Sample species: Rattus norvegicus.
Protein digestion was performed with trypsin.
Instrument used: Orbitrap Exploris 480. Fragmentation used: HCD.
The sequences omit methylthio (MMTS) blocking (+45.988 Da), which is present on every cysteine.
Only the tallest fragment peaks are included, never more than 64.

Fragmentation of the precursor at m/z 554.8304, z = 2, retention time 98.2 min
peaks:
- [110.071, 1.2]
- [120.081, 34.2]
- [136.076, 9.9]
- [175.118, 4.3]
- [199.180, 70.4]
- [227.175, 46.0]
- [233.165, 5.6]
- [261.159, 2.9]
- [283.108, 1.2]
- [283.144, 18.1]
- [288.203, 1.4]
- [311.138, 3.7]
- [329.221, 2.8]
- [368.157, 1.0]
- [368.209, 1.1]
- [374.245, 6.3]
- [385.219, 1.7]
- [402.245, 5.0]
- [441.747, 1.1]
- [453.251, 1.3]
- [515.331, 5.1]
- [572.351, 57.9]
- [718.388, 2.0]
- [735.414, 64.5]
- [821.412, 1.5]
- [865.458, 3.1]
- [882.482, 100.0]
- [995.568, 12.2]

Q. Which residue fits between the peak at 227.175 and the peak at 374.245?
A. The match is phenylalanine (F): gap 147.070, residue mass 147.068.

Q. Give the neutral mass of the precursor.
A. Multiplying (m/z − 1.00728) by 2 gives a neutral mass of 1107.646 Da.

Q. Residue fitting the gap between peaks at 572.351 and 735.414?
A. Gap 163.063: tyrosine (Y), residue mass 163.063.

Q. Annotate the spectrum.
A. 175.118 [y1], 288.203 [y2], 402.245 [y3], 515.331 [y4], 572.351 [y5], 735.414 [y6], 368.209 [y6(2+)], 882.482 [y7], 441.747 [y7(2+)], 995.568 [y8], 227.175 [b2], 374.245 [b3], 385.219 [y3-NH3], 718.388 [y6-NH3], 865.458 [y7-NH3], 199.180 [a2], 233.165 [int LF-CO], 261.159 [int LF], 283.144 [int FY-CO], 311.138 [int FY], 368.157 [int FYG], 120.081 [imm F], 136.076 [imm Y]

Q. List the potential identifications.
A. LLFYGLNLR, near certain, 99%

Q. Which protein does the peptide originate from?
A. Long-chain fatty acid transport protein 5 (Slc27a5, Q9ES38), residues 97 to 105.

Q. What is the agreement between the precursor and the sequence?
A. The computed m/z is 554.8293; the error is therefore +2.0 ppm.

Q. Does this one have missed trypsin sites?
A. There are none.